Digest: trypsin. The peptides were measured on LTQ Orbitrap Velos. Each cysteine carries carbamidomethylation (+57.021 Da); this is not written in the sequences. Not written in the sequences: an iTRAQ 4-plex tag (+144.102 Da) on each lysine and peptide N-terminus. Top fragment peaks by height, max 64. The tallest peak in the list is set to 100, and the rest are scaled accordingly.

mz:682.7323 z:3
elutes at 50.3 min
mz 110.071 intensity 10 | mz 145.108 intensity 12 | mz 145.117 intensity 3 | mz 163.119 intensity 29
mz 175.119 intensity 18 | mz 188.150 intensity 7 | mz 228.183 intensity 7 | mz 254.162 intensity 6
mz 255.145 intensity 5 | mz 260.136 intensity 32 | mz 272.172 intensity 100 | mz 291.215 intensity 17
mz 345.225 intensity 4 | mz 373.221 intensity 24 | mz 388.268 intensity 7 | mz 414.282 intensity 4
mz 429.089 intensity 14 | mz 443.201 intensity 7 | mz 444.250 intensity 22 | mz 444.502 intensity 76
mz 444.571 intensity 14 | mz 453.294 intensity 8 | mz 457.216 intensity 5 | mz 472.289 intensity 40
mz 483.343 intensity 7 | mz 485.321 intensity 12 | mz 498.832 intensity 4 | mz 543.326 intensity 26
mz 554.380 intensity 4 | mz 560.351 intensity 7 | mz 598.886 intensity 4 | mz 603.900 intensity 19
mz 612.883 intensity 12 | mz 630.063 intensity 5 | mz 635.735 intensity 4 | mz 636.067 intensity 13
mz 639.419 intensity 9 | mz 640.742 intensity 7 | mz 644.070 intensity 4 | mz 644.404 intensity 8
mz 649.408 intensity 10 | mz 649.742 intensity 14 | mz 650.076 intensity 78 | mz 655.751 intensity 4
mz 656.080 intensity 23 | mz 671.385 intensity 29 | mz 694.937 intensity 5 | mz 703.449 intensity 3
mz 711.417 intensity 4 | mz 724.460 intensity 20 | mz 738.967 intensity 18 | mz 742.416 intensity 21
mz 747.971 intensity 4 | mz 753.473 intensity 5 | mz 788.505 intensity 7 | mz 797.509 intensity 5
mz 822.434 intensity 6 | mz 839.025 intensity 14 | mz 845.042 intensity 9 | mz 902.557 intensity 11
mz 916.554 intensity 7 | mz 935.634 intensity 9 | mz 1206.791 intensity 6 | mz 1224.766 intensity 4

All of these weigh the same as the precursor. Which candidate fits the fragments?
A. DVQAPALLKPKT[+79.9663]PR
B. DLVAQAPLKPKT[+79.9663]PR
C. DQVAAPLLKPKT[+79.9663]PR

B, DLVAQAPLKPKT[+79.9663]PR. How many b and y ions does each candidate match? 7 for A, 12 for B and 7 for C.

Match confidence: 99%
Fragment ions: y1+ = 175.119; y2+ = 272.172; y5+ = 822.434; b1+ = 260.136; b2+ = 373.221; b3+ = 472.289; b4+ = 543.326; b5+ = 671.385; b6+ = 742.416; b9+ = 1224.766; b9++ = 612.883; b11++ = 797.509; y2-H2O+ = 254.162; y2-NH3+ = 255.145; y5-H3PO4+ = 724.460; y6-H3PO4++ = 498.832; y9-H3PO4++ = 639.419; y10-H3PO4++ = 703.449; y11-H3PO4++ = 738.967; y13-H3PO4++ = 845.042; b11-H2O++ = 788.505; b12-H3PO4++ = 839.025; a2+ = 345.225; precursor-H3PO4+++ = 650.076; internal PLK = 483.343; internal APLK = 554.380; cleaved tag = 145.108